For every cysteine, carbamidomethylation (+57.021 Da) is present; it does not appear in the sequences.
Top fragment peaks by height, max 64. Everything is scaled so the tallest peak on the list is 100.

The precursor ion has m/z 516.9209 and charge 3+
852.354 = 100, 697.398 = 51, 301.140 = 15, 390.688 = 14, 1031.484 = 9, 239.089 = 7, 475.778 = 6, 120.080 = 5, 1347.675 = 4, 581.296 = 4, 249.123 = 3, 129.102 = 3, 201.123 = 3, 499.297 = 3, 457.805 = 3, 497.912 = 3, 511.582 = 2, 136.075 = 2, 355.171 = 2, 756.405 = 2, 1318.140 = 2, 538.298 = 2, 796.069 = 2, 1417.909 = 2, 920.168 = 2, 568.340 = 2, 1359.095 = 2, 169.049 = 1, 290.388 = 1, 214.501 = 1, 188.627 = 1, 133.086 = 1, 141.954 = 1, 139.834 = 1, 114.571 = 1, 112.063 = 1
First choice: unknown

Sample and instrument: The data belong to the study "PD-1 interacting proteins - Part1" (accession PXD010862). The sample derives from Mus musculus. Conditions of this sample: material: CD4+ effector T cells; extract: Strep-Tactin affinity purification of PD-1 complexes. The protease here was trypsin. Data were collected on Orbitrap Fusion Lumos. The peak lists were processed by MaxQuant, which moves fragments of known charge to their 1+ m/z.